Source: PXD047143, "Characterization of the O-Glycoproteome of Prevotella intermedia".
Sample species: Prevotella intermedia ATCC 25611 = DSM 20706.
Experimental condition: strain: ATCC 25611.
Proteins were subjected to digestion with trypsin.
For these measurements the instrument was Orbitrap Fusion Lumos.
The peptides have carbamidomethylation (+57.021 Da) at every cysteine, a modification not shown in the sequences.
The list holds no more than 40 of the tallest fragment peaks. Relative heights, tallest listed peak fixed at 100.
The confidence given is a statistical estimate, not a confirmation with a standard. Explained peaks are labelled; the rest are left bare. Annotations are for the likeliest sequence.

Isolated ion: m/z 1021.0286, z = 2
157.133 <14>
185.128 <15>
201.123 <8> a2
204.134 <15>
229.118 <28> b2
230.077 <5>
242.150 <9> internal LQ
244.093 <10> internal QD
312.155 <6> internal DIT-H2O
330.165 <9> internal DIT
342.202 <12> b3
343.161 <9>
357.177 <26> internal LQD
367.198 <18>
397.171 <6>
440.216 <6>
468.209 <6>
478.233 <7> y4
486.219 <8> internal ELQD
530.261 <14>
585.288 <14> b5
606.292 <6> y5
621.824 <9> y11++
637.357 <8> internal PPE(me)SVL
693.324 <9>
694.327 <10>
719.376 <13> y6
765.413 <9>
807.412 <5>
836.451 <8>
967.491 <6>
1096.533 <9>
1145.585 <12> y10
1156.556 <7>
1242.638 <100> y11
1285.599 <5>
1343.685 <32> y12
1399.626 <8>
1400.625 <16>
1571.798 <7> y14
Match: VELQDITPPE(me)SVLQAMEK
ID confidence: fairly confident
Modified residues: methylation on E10
Formula: C89H149N21O31S
Precursor error: -1.1 ppm
Explained intensity: 62%
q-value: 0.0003
Neutral mass: 2040.043 Da